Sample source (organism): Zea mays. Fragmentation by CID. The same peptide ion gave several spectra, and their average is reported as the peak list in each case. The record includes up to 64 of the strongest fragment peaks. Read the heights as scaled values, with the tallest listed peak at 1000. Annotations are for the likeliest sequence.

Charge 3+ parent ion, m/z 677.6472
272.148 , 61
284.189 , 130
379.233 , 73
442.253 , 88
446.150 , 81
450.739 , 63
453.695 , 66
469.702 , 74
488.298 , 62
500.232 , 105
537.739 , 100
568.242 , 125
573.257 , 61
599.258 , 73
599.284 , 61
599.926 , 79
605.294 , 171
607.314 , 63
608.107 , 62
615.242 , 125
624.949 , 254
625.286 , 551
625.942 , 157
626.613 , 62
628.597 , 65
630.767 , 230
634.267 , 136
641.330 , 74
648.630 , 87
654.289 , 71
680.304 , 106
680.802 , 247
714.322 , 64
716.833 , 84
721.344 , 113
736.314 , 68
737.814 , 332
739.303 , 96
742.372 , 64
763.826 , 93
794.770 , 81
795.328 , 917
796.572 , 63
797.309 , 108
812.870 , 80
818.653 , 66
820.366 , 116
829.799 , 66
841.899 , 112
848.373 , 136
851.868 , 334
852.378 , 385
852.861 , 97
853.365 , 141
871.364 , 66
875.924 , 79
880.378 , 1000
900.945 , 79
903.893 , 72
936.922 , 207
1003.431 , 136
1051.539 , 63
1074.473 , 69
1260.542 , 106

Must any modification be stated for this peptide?
Yes, namely oxidation on M13.

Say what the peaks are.
y5	605.294
y8	1003.431
y9	1074.473
y9 2+	537.739
y10 2+	573.257
y11	1260.542
y11 2+	630.767
y12 2+	680.304
y13 2+	737.814
y14 2+	795.328
y15 2+	851.868
y16 2+	880.378
y17 2+	936.922
y17 3+	624.949
y18 3+	648.630
y16-CH4SO 2+	848.373
internal LGL	284.189
y17 3+ isotope	625.286
y15 2+ isotope	852.378

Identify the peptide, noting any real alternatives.
SALGLDDVDAANM[Oxidation]HMEIGR, 98%